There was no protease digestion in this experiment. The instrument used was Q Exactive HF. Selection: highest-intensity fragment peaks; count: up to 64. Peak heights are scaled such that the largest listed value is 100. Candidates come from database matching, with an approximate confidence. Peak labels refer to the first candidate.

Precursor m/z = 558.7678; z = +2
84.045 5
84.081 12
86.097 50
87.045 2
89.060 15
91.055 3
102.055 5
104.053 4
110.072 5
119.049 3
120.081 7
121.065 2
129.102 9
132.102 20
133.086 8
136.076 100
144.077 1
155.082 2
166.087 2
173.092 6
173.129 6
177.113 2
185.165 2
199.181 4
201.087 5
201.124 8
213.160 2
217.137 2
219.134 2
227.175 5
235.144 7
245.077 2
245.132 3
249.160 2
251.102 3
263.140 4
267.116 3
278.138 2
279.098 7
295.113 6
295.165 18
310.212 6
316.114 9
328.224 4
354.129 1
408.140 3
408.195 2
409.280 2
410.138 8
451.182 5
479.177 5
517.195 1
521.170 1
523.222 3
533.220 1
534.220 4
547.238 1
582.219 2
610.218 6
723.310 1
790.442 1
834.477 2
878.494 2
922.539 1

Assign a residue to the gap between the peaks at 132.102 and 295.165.
Peak-to-peak difference 163.063; matches tyrosine (Y), residue mass 163.063.

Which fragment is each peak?
84.045 -> Imm-E-18, 86.097 -> Imm-L/I, 102.055 -> Imm-E, 104.053 -> Imm-M, 132.102 -> y1, 136.076 -> Imm-Y, 173.092 -> a2, 185.165 -> IV-28 internal, 201.087 -> b2, 213.160 -> IV internal, 217.137 -> MI-28 internal, 235.144 -> VY-28 internal, 245.077 -> ED internal, 245.132 -> MI internal, 251.102 -> DY-28 internal, 263.140 -> VY internal, 267.116 -> YM-28 internal, 279.098 -> DY internal, 295.113 -> YM internal, 295.165 -> y2, 316.114 -> b3, 408.140 -> EDY internal, 408.195 -> YMI internal, 410.138 -> DYM internal, 451.182 -> a4, 479.177 -> b4, 523.222 -> DYMI internal, 582.219 -> a5, 610.218 -> b5

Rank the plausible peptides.
AEDYMIVYL [high]

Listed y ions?
y1 and y2.